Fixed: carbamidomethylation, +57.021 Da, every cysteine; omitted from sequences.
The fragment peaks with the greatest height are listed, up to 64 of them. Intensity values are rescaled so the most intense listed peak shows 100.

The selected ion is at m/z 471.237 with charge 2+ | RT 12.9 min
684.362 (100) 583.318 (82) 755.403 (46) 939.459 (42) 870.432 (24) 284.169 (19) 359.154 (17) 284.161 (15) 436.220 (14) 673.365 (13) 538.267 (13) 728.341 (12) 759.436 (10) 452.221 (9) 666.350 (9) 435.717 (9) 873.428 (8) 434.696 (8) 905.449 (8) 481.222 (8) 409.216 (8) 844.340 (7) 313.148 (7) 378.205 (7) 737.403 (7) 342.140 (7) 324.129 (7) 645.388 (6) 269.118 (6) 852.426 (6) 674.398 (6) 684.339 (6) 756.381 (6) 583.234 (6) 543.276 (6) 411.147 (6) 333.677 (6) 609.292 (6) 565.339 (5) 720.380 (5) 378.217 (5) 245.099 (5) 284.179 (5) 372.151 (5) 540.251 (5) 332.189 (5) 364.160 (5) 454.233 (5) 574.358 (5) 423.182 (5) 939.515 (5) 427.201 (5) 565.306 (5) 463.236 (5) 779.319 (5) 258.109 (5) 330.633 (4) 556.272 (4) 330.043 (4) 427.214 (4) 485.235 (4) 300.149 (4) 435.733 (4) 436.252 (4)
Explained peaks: 284.169 (y2 +HK), 583.318 (y5 +IAD), 684.362 (y6 +T), 755.403 (y7 +A), 378.205 (y7²⁺), 870.432 (y8 +D), 435.717 (y8²⁺), 258.109 (b3 +ADA), 359.154 (b4 +T), 543.276 (b6 +IA), 452.221 (y4-H2O), 565.306 (y5-H2O), 666.350 (y6-H2O), 333.677 (y6-H2O²⁺), 737.403 (y7-H2O), 852.426 (y8-H2O), 427.201 (y8-NH3²⁺), 454.233 (b5-H2O), 324.129 (ADH internal)
First choice: ADATIADHK (prob. 0.99)
Elemental formula: C39H64N12O15 | Explained intensity: 53% | Bonds covered: 6 of 8 | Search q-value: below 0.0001 | Residues the ladder does not order: I5-A6, H8-K9

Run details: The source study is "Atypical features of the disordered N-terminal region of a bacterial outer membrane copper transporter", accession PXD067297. Sample: Caulobacter vibrioides NA1000. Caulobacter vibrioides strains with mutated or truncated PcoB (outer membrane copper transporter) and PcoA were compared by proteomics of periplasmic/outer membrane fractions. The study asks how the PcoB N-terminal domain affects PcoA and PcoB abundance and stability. Experimental condition: strain: NA1000; medium: PYE. Proteins were subjected to digestion with trypsin. Spectrometer: timsTOF Pro.